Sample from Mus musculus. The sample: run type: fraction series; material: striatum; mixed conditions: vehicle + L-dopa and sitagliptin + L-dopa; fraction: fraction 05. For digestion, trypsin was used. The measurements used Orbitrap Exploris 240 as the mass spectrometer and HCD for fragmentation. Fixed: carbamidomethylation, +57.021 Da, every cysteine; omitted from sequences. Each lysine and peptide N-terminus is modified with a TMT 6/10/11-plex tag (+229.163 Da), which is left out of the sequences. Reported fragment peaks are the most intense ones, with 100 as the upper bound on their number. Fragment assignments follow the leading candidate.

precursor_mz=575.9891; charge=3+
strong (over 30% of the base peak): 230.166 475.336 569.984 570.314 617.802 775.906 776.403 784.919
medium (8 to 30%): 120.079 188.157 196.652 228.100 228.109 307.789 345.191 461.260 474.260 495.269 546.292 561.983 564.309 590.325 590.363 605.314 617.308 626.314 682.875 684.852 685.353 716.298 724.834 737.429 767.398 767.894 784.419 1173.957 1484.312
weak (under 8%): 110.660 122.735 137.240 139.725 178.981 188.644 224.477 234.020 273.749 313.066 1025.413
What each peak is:
  475.336 y2
  590.363 y3
  737.429 y4
  461.260 y9^3
  345.191 b1
  495.269 b6^2
  626.314 b8^2
  682.875 y9-17^2
  617.308 b8-18^2
  617.802 b8-17^2
  569.984 precursor-18^3
  570.314 precursor-17^3
  120.079 imm(F)
  230.166 intact tag
Possible peptides:
  DRFQGRFDVK - 95%
Mods: only the fixed ones; Formula: C72[13C]8H126N20[15N]2O20; Calculated mass: 1724.9728 Da; Mass error: -15.8 ppm; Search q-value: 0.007; From protein: Sodium/potassium-transporting ATPase subunit beta-1 (Atp1b1, P14094); Residues: 290-299; Organism: Mus musculus; Residues whose order the peaks leave open: R2-R6, V9-K10